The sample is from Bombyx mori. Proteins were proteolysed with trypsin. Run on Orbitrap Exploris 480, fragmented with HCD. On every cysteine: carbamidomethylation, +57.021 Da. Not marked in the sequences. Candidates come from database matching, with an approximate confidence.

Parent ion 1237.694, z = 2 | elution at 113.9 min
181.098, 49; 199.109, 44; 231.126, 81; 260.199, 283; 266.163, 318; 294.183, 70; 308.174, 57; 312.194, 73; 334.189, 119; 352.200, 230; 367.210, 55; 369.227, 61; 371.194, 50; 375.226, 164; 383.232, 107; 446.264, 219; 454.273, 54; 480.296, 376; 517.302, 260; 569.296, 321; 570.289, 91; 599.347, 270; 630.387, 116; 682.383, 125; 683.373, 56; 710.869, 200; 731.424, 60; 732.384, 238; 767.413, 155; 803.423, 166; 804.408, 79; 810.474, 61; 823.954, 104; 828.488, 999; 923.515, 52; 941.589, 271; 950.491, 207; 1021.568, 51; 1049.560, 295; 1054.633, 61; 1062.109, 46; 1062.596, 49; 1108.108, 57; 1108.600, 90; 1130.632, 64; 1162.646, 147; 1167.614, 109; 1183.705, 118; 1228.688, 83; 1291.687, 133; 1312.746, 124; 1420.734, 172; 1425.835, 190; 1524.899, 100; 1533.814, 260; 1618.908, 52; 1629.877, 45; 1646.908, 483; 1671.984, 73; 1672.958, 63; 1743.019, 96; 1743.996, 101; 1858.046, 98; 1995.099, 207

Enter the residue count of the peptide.
The peptide has 22 residues.

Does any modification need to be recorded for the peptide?
The answer is no.

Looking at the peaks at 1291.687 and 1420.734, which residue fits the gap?
The observed gap, 129.047, agrees with the residue mass of glutamate (E), 129.043.

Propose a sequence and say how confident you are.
{"LTHKHDAFVLEEILPTLAADLK": "99%"}

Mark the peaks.
181.098,PT-H2O internal
199.109,PT internal
260.199,y2
266.163,HK internal
294.183,LPT-H2O internal
312.194,LPT internal
334.189,b3-H2O
352.200,b3
367.210,THK internal
371.194,LAAD internal
375.226,y3
383.232,PTLA internal
446.264,y4
480.296,b4
517.302,y5
569.296,PTLAAD internal
599.347,b5-H2O
630.387,y6
710.869,b12(2+)
732.384,b6
767.413,b13(2+)
803.423,b7
810.474,y8-H2O
823.954,b14(2+)
828.488,y8
950.491,b8
1021.568,a9
1049.560,b9
1062.109,y19(2+)
1108.108,b20(2+)
1130.632,y20(2+)
1162.646,b10
1183.705,y11
1228.688,precursor-H2O(2+)
1291.687,b11
1312.746,y12
1420.734,b12
1425.835,y13
1524.899,y14
1533.814,b13
1618.908,a14
1629.877,b14-NH3
1646.908,b14
1671.984,y15
1743.019,y16
1858.046,y17
1995.099,y18

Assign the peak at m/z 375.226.
m/z 375.226 = y3; the last 3 residues (DLK), charge 1+.

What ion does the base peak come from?
The peak at m/z 828.488 comes from y8, that is, the last 8 residues (PTLAADLK), charge 1+.

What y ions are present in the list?
y2, y3, y4, y5, y6, y8, y11, y12, y13, y14, y15, y16, y17, y18, y19 and y20.